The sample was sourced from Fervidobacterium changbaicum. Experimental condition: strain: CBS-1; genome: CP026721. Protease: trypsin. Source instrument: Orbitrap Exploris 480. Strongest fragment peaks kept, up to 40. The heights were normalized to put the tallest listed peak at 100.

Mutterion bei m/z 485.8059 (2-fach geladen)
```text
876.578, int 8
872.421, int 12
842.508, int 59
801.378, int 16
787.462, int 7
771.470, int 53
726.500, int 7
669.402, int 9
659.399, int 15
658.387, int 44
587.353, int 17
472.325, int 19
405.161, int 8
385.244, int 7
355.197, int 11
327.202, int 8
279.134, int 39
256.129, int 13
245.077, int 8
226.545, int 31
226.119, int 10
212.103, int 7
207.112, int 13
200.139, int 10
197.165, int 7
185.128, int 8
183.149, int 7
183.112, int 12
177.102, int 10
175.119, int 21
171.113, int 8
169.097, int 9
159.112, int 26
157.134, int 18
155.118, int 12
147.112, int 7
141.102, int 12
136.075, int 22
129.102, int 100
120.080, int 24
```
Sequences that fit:
- KAIADILAR, 0.99
Elemental formula: C43H79N13O12
Calculated monoisotopic mass: 969.5971 Da
Share of listed intensity explained: 32%
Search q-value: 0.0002
Protein: Small ribosomal subunit protein uS8 (rpsH, A0ABX5QRI2)
Location: 33-41
Protein's organism: Fervidobacterium changbaicum
Precursor neutral mass: 969.597 Da
Order not shown by the fragments: I6-A8
Annotation: 175.12 y1, 183.11 b2-NH3, 200.14 b2, 472.33 y4, 587.35 y5, 658.39 y6, 771.47 y7, 842.51 y8